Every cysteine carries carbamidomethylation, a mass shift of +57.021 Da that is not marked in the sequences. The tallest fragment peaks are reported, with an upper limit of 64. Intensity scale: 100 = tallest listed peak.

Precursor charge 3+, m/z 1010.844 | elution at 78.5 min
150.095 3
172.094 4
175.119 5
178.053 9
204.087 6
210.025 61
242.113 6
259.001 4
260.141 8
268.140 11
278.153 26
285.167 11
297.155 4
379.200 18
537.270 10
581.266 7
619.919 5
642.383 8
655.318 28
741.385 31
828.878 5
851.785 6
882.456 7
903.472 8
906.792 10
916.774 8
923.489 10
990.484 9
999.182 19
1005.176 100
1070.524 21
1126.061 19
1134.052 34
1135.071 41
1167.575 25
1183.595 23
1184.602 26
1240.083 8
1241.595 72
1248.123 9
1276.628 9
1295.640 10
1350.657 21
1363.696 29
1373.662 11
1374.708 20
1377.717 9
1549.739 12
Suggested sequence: QRPTGDNIMGIAARPPVAYEEVQGTTMK
Probability: 0.90
Bond coverage: 11 of 27
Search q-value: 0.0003
From protein: Inter-alpha-trypsin inhibitor heavy chain H3 isoform X1 (LOC106583443, A0A1S3P657)
Location: 853-880
Protein's organism: Salmo salar
Observed mass: 3029.510 Da
Residues the ladder does not order: Q1-R2, P3-D6, N7-I8, M9-G10, A12-R14, P15-A18, Y19-E21, V22-Q23, G24-T25, M27-K28
Fragment assignments:
m/z 278.15: y2
m/z 379.20: y3
m/z 537.27: y5
m/z 1549.74: y14
m/z 1373.66: y26++
m/z 285.17: b2
m/z 655.32: b6
m/z 882.46: b8
m/z 1070.52: b10
m/z 1183.60: b11
m/z 741.39: b14++
m/z 923.49: b18++
m/z 1134.05: b21++
m/z 260.14: y2-H2O
m/z 268.14: b2-NH3
m/z 1005.18: parent-NH3+++
m/z 1184.60: b11 M+1

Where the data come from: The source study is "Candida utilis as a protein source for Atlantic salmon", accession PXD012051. This sample is of Salmo salar origin. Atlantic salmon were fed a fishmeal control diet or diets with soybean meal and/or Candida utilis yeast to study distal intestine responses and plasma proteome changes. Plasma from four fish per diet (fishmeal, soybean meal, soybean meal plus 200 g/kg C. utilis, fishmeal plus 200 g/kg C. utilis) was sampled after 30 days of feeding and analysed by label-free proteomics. Sample details: material: blood plasma. Cleavage enzyme: trypsin. Acquisition instrument: Q Exactive.